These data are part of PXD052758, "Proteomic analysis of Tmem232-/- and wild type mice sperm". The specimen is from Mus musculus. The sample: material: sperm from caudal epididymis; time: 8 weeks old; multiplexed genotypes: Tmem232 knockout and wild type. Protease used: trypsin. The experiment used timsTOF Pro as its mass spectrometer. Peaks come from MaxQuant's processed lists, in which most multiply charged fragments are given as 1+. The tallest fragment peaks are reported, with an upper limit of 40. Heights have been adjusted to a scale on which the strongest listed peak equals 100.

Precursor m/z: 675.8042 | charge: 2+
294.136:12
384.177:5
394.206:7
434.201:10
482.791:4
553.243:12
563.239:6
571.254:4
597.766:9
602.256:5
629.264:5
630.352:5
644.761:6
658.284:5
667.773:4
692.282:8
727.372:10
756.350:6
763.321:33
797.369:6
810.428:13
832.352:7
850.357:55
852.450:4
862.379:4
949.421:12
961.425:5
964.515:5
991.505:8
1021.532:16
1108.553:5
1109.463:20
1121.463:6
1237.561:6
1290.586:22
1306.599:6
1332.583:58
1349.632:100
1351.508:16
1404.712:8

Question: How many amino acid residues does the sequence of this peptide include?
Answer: The peptide has 12 residues.

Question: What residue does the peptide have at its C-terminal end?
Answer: Arginine, i.e. R.

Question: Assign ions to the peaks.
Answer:
  434.20 y4
  563.24 y5 +E
  692.28 y6 +E
  763.32 y7 +A
  850.36 y8 +S
  949.42 y9 +V
  1109.46 y10 +C[Carbamidomethyl]
  832.35 y8-H2O
  384.18 b3-H2O
  571.25 b5-NH3

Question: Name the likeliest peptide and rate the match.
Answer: QLC[Carbamidomethyl]VSAEESDGR (0.99)

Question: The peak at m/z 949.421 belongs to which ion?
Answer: The signal at m/z 949.421 is annotated y9: the last 9 residues (VSAEESDGR), charge 1+.

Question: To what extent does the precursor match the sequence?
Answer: The computed m/z is 675.8013; the error is therefore +4.2 ppm.